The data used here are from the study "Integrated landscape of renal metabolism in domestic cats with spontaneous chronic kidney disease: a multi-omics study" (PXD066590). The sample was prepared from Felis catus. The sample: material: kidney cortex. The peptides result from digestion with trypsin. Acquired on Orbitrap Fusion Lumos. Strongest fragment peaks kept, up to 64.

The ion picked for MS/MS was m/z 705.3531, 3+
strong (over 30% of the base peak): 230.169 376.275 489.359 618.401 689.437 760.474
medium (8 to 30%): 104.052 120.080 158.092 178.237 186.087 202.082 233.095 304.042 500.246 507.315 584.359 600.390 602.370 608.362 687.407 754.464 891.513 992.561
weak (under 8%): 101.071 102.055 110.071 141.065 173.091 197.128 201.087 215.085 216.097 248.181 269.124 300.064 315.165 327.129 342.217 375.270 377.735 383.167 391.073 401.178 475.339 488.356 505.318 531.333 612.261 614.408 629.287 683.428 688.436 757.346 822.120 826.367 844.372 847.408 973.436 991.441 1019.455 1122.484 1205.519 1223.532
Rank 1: NATNVEQSFMTMAAEIK[+229.1629], 99%
Theoretical neutral mass: 2113.0387 Da | Mass error: -0.6 ppm | Explained intensity: 74% | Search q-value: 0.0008 | Source protein: small monomeric GTPase (RAB1A, A0ABI7ZMN3) | Protein's organism: Felis catus | Observed mass: 2113.037 Da
Ion assignments:
376.28: y1
489.36: y2
618.40: y3
689.44: y4
760.47: y5
891.51: y6
992.56: y7
186.09: b2
401.18: b4
500.25: b5
629.29: b6
757.35: b7
844.37: b8
991.44: b9
1122.48: b10
1223.53: b11
600.39: y3-H2O
269.12: b3-H2O
383.17: b4-H2O
612.26: b6-NH3
826.37: b8-H2O
973.44: b9-H2O
1205.52: b11-H2O
158.09: a2
173.09: int. AT
201.09: int. AE
215.09: int. MT-H2O
216.10: int. TN
233.10: int. MT
315.17: int. TNV
101.07: imm(Q)
102.06: imm(E)
104.05: imm(M)
120.08: imm(F)
230.17: tag ion